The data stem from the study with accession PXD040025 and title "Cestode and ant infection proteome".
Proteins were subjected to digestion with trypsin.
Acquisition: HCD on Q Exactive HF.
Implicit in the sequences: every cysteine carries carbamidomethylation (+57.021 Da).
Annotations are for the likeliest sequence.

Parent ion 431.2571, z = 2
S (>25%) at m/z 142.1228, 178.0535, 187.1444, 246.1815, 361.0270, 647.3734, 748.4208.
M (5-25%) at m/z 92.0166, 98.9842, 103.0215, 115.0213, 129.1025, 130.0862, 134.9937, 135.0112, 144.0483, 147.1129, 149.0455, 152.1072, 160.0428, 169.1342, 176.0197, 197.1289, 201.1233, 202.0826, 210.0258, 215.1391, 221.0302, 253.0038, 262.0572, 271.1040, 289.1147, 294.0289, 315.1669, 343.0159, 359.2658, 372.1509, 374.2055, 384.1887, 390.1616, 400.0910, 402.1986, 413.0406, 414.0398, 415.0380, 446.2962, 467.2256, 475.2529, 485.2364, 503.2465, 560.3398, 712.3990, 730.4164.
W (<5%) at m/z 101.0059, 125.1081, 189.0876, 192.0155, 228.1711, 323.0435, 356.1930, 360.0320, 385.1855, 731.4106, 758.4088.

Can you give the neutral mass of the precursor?
860.500 Da, the result of (m/z minus 1.00728) times 2.

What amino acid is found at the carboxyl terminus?
That is lysine (K).

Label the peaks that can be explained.
129.1025: y1-H2O, 130.0862: y1-NH3, 147.1129: y1, 187.1444: a2, 189.0876: int. TS, 197.1289: b2-H2O, 201.1233: int. SI, 202.0826: int. SN, 215.1391: b2, 228.1711: y2-H2O, 246.1815: y2, 271.1040: int. SNS-H2O, 289.1147: int. SNS, 315.1669: int. NSI, 359.2658: y3, 390.1616: int. TSNS, 402.1986: int. SNSI, 446.2962: y4, 475.2529: a5, 485.2364: b5-H2O, 503.2465: b5, 560.3398: y5, 647.3734: y6, 730.4164: y7-H2O, 748.4208: y7

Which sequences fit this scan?
ITSNSIVK
Assignment confidence: 99%

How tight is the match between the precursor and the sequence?
Calculated m/z 431.2556 implies an error of +3.4 ppm.

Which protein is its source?
Apolipophorins (LOC112453878, A0A6J1PMU0, Temnothorax curvispinosus), residues 1800 to 1807 (shared; other genes: 1).

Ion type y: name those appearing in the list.
y1, y2, y3, y4, y5, y6 and y7.

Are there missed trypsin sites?
None were missed.